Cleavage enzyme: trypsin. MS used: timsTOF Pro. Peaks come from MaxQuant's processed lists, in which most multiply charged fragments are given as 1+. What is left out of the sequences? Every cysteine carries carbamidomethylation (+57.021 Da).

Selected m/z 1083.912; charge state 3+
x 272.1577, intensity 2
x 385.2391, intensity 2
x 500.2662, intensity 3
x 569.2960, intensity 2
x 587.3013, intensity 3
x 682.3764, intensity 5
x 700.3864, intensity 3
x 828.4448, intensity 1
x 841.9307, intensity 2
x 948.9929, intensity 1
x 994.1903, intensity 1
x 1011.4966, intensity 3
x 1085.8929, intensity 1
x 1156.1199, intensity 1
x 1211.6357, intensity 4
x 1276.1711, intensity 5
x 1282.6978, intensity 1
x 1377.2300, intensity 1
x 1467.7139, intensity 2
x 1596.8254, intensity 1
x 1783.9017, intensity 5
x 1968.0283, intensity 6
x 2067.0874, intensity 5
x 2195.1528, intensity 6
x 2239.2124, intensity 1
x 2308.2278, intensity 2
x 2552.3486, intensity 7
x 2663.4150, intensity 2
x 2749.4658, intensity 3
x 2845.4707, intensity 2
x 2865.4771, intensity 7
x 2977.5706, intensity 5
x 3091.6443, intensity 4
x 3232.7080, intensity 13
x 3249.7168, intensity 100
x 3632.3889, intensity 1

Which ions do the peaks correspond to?
y9 = 1011.4966, y13 = 1467.7139, y15²⁺ = 841.9307, y16 = 1783.9017, y17²⁺ = 948.9929, y18 = 1968.0283, y19 = 2067.0874, y20 = 2195.1528, y21 = 2308.2278, y22²⁺ = 1211.6357, y24 = 2663.4150, y26 = 2865.4771, y28 = 3091.6443, b3 = 272.1577, b4 = 385.2391, b5 = 500.2662, b6 = 587.3013, b7 = 700.3864, b8 = 828.4448, b12 = 1282.6978, b21 = 2239.2124, b6-H2O = 569.2960, b7-H2O = 682.3764, parent = 3249.7168

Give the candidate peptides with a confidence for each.
SALLDSIQNLQVALTSKQQSLETAMSFVAR
Probability: 99%

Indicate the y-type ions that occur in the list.
y9, y13, y15, y16, y17, y18, y19, y20, y21, y22, y24, y26 and y28.

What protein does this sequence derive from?
Collagen alpha-3(VI) chain (Col6a3, E9PWQ3), residues 2464 to 2493.